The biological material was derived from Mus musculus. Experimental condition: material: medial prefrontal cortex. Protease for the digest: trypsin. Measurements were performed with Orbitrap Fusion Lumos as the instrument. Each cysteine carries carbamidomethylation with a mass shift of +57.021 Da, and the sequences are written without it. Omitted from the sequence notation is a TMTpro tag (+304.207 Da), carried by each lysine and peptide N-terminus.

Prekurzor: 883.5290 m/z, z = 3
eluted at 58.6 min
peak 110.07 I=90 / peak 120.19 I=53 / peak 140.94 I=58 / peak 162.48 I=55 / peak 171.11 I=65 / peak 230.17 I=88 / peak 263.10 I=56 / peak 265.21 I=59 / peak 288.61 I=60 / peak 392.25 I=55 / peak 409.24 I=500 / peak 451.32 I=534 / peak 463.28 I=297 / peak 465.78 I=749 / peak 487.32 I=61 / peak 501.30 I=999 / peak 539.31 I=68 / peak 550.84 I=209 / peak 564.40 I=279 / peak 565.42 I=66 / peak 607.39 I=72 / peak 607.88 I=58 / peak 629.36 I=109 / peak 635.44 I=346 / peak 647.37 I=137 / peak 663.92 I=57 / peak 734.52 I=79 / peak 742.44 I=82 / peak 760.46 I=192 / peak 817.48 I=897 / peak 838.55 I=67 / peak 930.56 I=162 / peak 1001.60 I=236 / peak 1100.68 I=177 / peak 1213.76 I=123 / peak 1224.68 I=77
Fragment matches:
  451.32 y1 +K
  564.40 y2 +I
  635.44 y3 +A
  734.52 y4 +V
  392.25 b1 +S
  463.28 b2 +A
  647.37 b4 +PS
  760.46 b5 +I
  817.48 b6 +G
  930.56 b7 +I
  1001.60 b8 +A
  1100.68 b9 +V
  1213.76 b10 +I
  629.36 b4-H2O
  742.44 b5-H2O
  171.11 int IG
Best match: SAPSIGIAVILVGTSDEVAIK (prob. 0.99)
Calculated monoisotopic mass: 2647.5657 Da
Mass error: -0.2 ppm
Organism: Mus musculus